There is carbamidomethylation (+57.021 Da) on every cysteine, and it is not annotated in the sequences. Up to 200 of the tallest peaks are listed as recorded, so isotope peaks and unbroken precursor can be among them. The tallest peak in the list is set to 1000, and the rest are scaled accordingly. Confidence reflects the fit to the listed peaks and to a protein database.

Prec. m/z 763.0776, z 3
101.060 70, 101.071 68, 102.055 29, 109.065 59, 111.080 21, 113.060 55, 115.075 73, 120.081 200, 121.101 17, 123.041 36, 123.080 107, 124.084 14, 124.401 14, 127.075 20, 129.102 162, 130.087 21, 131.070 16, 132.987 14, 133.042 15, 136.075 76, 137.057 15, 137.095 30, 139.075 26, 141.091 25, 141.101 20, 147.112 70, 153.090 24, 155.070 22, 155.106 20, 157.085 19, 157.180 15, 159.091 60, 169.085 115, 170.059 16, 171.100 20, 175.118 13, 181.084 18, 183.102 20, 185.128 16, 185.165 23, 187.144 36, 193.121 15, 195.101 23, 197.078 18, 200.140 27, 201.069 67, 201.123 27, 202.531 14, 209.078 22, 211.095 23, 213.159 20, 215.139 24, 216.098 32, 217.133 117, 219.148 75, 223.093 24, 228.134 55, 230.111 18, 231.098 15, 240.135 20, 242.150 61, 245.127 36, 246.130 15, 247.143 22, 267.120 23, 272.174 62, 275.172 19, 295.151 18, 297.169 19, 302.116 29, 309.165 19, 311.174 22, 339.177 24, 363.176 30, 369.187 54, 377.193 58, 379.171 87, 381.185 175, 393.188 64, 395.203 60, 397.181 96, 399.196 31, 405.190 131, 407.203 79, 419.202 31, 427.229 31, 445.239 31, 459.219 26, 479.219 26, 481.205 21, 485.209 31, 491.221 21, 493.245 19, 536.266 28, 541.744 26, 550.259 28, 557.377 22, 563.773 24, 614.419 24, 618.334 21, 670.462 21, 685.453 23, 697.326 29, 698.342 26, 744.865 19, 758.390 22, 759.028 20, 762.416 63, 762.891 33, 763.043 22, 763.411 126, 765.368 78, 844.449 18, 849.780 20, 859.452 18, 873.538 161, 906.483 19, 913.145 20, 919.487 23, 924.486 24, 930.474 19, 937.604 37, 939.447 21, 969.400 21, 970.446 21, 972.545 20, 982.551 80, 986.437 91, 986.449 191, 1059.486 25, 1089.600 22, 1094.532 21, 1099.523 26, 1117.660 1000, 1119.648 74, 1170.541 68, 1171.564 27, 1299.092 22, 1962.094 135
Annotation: 147.112 y1+, 187.144 y3++, 614.419 y5+, 685.453 y6+, 873.538 y8+, 1117.660 y10+, 986.437 b7+, 1099.523 b8+, 550.259 b8++, 1170.541 b9+, 129.102 y1-H2O+, 130.087 y1-NH3+, 844.449 y15-NH3++, 240.135 b3-NH3++, 363.176 b5-H2O++, 969.400 b7-NH3+, 485.209 b7-NH3++, 541.744 b8-NH3++, 272.174 a2+, 101.071 imm Q, 102.055 imm E, 120.081 imm F, 133.042 imm C(cam), 159.091 imm W
Proposed sequence: WLK(+68.03)SCENLAPFSTALQLLK (very low, 30%) or another sequence or form (medium, 70%)

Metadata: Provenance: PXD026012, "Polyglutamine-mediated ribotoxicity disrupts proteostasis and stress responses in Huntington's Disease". The study covers Homo sapiens and Mus musculus. The sample: method: HCD, Orbitrap MS/MS peak list (MaxQuant). Enzyme: trypsin. The peak lists were processed by MaxQuant, which moves fragments of known charge to their 1+ m/z.